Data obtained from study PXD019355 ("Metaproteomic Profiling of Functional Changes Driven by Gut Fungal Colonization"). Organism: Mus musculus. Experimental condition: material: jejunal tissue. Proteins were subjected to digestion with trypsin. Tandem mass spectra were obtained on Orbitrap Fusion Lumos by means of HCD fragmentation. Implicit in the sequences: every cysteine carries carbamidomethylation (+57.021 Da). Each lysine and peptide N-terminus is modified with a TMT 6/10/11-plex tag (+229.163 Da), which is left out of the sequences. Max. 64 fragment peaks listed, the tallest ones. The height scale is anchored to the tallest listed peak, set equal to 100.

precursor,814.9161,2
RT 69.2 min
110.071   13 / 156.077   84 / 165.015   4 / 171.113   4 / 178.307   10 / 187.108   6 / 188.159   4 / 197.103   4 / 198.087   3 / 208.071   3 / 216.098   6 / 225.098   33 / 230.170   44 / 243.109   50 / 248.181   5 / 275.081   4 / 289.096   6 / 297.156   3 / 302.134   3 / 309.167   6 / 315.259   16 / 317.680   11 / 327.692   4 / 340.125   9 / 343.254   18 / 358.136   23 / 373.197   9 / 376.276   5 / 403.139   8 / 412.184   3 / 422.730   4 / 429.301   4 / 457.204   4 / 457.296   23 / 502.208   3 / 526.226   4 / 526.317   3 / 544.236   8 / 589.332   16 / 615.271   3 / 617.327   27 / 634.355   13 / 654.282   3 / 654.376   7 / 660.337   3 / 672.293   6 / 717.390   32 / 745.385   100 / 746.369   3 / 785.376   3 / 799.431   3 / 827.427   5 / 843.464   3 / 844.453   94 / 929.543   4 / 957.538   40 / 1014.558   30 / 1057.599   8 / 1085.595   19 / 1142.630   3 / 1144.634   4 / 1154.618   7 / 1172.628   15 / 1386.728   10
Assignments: y1 +H (156.077), y2 +S (243.109), y3 +D (358.136), y4 +V (457.204), y5 +S (544.236), y6 +A (615.271), y7 +G (672.293), y8 +I (785.376), b1 +L (343.254), b2 +N (457.296), b3 +C (617.327), b4 +Q (745.385), b5 +V (844.453), b6 +I (957.538), b7 +G (1014.558), b8 +A (1085.595), b9 +S (1172.628), b11 +VD (1386.728), y2-18 (225.098), y3-18 (340.125), y5-18 (526.226), y7-18 (654.282), b5-17 (827.427), b9-18 (1154.618), a1 (315.259), a2 (429.301), a3 (589.332), a4 (717.390), a6 (929.543), a8 (1057.599), a9 (1144.634), int(IG) (171.113), int(SV) (187.108), int(GAS-18) (198.087), int(GAS) (216.098), int(NC) (275.081), int(CQ) (289.096), int(SVD) (302.134), int(NCQ) (403.139), int(NCQV) (502.208), immonium H (110.071), whole tag (230.170)
What it could be:
1. LNCQVIGASVDSH, probability 99%
Modified residues: only the fixed ones; Precursor error: -0.9 ppm; Intensity explained: 88%; Cleavages seen: 12 of 12; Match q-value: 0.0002; Source protein: Peroxiredoxin-1 (Prdx1, P35700); Protein's organism: Mus musculus; Measured neutral mass: 1627.818 Da; Specificity: one end was not made by the enzyme; Order not shown by the fragments: none